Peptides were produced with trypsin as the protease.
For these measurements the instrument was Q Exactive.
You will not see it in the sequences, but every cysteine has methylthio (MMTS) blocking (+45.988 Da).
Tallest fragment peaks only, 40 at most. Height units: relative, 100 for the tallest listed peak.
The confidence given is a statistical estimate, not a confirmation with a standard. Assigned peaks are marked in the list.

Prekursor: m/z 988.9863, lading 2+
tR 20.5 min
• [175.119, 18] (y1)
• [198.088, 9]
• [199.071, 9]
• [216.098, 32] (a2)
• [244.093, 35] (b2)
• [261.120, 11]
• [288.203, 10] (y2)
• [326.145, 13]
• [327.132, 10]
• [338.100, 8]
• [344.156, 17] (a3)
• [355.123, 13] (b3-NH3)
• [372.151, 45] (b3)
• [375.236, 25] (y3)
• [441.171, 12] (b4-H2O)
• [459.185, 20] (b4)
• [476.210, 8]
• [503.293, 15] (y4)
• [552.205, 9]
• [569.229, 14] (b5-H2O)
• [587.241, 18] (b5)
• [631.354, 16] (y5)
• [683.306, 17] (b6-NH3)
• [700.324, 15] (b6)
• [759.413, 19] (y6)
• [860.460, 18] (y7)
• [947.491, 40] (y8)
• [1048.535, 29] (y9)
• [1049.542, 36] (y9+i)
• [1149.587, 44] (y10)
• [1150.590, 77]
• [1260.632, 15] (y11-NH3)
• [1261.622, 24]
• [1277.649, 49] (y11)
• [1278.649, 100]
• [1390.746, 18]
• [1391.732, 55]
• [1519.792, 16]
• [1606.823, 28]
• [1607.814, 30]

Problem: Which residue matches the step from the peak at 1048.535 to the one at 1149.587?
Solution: The gap amounts to 101.052; the matching residue is threonine (T) at residue mass 101.048.

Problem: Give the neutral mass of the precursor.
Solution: 1975.958 Da. Working: subtract the proton mass 1.00728 from the m/z, then multiply by 2.

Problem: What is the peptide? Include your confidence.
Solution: NEQSQIQTTSTQQQSLR, probability 0.99

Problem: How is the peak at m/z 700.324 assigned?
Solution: The ion b6 gives the peak at m/z 700.324; it corresponds to the first 6 residues (NEQSQI), charge 1+.

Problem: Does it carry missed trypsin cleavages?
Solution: No missed sites.

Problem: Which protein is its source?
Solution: LOW QUALITY PROTEIN: titin (LOC103524768, A0A3Q0IN52), residues 32 to 48.

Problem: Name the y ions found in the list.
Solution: y1, y2, y3, y4, y5, y6, y7, y8, y9, y10 and y11.